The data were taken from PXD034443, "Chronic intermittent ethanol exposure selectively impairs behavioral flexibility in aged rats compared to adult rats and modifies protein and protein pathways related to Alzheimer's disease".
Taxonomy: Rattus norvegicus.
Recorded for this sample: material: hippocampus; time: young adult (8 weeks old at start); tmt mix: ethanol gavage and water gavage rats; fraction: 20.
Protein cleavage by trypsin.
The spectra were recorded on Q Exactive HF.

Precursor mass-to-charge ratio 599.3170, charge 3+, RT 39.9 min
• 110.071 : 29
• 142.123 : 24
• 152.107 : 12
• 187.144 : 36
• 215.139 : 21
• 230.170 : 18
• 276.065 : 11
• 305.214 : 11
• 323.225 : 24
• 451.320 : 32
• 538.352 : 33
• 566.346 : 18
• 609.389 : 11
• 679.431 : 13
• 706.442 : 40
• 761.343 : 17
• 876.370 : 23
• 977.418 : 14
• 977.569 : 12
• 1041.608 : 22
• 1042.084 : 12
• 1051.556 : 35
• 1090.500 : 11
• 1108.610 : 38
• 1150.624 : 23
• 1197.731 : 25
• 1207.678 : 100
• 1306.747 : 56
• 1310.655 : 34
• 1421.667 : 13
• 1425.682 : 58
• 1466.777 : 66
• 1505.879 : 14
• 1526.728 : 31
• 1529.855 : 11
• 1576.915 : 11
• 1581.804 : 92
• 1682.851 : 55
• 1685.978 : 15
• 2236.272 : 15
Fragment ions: 187.144 [a2], 215.139 [b2], 276.065 [int. DC[Carbamidomethyl]], 305.214 [tag ion], 451.320 [y1], 538.352 [y2], 609.389 [y3], 706.442 [y4], 977.569 [y6], 1090.500 [b9], 1108.610 [y7], 1207.678 [y8], 1306.747 [y9], 1466.777 [y10], 1581.804 [y11], 1682.851 [y12]
Match: LTDC[Carbamidomethyl]VVMRDPASK[TMTpro] [99%]
Modifications: carbamidomethylation on C4 and a TMTpro tag on K13
Mass error: -0.1 ppm
Matched intensity: 55%
Cleavages seen: 11 of 12